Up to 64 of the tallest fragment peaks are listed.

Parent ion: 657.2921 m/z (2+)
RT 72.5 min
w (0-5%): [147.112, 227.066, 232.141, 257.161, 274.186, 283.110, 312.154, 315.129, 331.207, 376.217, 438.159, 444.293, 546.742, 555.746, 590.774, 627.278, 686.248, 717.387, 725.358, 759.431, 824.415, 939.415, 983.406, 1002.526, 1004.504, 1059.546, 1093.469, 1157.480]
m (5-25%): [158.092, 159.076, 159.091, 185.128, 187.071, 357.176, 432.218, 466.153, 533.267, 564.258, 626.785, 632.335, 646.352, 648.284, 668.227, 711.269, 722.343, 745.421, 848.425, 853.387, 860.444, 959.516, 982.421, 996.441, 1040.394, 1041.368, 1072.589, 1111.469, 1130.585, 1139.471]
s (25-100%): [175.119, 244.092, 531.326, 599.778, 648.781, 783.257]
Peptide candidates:
* DAQEMADSLGVR + a sodium ion in place of a proton (+21.982 Da) (site open) (0.90)
Fragment matches:
158.092,y1-NH3+
159.076,a2+
175.119,y1+
187.071,b2+
257.161,y2-NH3+
274.186,y2+
315.129,b3+
331.207,y3+
438.159,a4+
444.293,y4+
466.153,b4+
531.326,y5+
555.746,y10-NH3++
564.258,y10++
590.774,y11-H2O++
599.778,y11++
646.352,y6+
648.284,p-H2O++
648.781,p-NH3++
668.227,b6+
717.387,y7+
783.257,b7+
848.425,y8+
982.421,y9-NH3+
1040.394,b10+
1111.469,a11+
1139.471,b11+

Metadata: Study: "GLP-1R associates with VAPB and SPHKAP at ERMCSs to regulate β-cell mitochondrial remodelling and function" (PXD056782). Species of origin: Rattus norvegicus. Proteolysis: trypsin. Instrument = Q Exactive; fragmentation = HCD.